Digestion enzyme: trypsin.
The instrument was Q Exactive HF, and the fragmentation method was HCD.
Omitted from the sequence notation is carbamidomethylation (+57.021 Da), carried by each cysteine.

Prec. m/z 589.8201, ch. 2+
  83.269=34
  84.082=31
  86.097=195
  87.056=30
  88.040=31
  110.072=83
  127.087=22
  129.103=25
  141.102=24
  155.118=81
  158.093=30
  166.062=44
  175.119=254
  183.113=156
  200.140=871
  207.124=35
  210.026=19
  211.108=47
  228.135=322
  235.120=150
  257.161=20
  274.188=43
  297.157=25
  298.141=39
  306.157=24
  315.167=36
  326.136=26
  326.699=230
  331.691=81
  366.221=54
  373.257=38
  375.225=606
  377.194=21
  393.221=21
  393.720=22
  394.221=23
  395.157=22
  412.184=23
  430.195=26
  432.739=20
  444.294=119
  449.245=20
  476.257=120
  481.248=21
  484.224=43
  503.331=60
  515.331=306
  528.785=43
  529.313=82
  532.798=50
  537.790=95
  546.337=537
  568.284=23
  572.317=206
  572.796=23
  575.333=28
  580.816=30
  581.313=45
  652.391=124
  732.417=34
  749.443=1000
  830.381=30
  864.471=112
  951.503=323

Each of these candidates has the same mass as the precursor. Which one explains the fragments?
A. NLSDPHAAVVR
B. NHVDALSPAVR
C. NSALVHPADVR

A - NLSDPHAAVVR. Matched b and y ions per candidate: 17 for A, 4 for B and 3 for C.

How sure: almost certain
Peak labels: imm L/I at 86.097 | a(1) at 87.056 | imm D at 88.040 | imm H at 110.072 | y(1)-17 at 158.093 | y(1) at 175.119 | a(2) at 200.140 | int. PH-28 at 207.124 | b(2)-17 at 211.108 | b(2) at 228.135 | int. PH at 235.120 | y(2)-17 at 257.161 | y(2) at 274.188 | b(3)-18 at 297.157 | b(3)-17 at 298.141 | int. PHA at 306.157 | b(3) at 315.167 | y(6)^2+ at 326.699 | y(3) at 373.257 | y(7)^2+ at 375.225 | int. PHAA at 377.194 | b(4)-18 at 412.184 | b(4) at 430.195 | y(8)^2+ at 432.739 | y(4) at 444.294 | y(9)^2+ at 476.257 | y(5) at 515.331 | y(10)^2+ at 532.798 | int. PHAAVV at 575.333 | parent-18^2+ at 580.816 | y(6) at 652.391 | y(7)-17 at 732.417 | y(7) at 749.443 | y(8) at 864.471 | y(9) at 951.503